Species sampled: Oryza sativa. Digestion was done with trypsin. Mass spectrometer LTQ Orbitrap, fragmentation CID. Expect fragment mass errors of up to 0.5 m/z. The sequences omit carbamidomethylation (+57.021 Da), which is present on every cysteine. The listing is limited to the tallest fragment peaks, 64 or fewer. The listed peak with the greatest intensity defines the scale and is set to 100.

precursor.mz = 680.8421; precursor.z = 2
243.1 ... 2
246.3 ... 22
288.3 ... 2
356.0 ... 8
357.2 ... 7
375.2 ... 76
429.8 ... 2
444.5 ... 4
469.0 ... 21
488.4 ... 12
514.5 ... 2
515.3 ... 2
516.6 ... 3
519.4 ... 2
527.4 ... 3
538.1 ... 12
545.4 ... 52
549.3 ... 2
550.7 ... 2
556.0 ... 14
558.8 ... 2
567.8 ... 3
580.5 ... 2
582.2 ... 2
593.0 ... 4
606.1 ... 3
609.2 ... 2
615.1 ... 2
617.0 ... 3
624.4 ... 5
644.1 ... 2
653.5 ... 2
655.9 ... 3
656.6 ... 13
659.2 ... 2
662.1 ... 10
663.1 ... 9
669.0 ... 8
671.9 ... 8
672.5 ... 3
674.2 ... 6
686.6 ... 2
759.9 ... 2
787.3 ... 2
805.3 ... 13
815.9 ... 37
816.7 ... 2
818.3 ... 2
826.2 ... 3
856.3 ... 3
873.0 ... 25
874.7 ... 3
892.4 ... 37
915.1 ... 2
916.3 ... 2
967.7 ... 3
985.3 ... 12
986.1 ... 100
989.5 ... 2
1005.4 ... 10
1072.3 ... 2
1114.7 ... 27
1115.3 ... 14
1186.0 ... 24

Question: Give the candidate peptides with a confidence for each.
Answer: (+42.01)-ALEISMEGIEAR
Match confidence: high
Runners-up: none close

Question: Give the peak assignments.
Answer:
| m/z | ion |
|---|---|
| 246.3 | y2 |
| 375.2 | y3 |
| 488.4 | y4 |
| 545.4 | y5 |
| 674.2 | y6 |
| 805.3 | y7 |
| 892.4 | y8 |
| 1005.4 | y9 |
| 567.8 | y10++ |
| 624.4 | y11++ |
| 356.0 | b3 |
| 469.0 | b4 |
| 556.0 | b5 |
| 986.1 | b9 |
| 1115.3 | b10 |
| 787.3 | y7-H2O |
| 538.1 | b5-H2O |
| 659.2 | a6 |
| 671.9 | precursor-H2O++ |

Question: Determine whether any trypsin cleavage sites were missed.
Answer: No missed sites.